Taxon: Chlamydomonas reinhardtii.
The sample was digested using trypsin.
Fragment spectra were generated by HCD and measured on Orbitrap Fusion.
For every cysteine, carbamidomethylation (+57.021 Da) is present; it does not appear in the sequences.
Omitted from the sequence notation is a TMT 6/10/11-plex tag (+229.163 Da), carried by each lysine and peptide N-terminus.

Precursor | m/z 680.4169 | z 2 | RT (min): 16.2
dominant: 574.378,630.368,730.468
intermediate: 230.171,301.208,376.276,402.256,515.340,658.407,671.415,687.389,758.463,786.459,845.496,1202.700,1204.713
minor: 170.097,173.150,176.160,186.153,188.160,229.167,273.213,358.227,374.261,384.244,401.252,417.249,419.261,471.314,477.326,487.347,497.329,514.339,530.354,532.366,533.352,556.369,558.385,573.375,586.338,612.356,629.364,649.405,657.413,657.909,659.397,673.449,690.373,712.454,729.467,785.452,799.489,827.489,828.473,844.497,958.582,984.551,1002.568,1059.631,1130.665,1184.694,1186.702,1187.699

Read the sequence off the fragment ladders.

The precursor sits at m/z 680.4169 with charge 2+, so the neutral mass is 1358.819 Da.

y ladder, read from the C-terminal end, beginning with water plus a proton (19.018):
y1 376.276: +357.258 = K(+229.16)
y2 477.326: +101.050 = T
y3 574.378: +97.052 = P
y4 673.449: +99.071 = V
y5 730.468: +57.019 = G
y6 845.496: +115.028 = perhaps D
y7 958.582: +113.086 = L/I
y8 1059.631: +101.049 = T
Remaining mass between the last y ion and MH+: 300.20 = A with the terminal +229.16

The b series is read from the N-terminus and starts from a proton (1.007):
b1 301.208: +300.201 = A with the terminal +229.16
b2 402.256: +101.048 = T
b3 515.340: +113.084 = L/I
b4 630.368: +115.028 = perhaps D
b5 687.389: +57.021 = G
b6 786.459: +99.070 = V
b8 984.551: +198.092 = perhaps P + T (order unknown)
MH+ less water exceeds the last b ion by 357.26, corresponding to K(+229.16)

So far the sequence reads ATL[115.028]GVPTK, with masses in place of the unread parts. I and L are not distinguished.

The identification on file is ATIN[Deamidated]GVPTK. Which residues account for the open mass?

115.028: N[Deamidated], 115.027 by calculation
Peptide mass: 1358.818 Da (calculated).

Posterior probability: 0.99
Ion assignments: 230.171: cleaved tag | 273.213: a1 | 301.208: b1 | 374.261: a2 | 376.276: y1 | 384.244: b2-H2O | 402.256: b2 | 477.326: y2 | 487.347: a3 | 497.329: b3-H2O | 515.340: b3 | 556.369: y3-H2O | 574.378: y3 | 612.356: b4-H2O | 630.368: b4 | 659.397: a5 | 671.415: precursor-H2O++ | 673.449: y4 | 687.389: b5 | 712.454: y5-H2O | 730.468: y5 | 758.463: a6 | 786.459: b6 | 827.489: y6-H2O | 828.473: y6-NH3 | 845.496: y6 | 958.582: y7 | 984.551: b8 | 1059.631: y8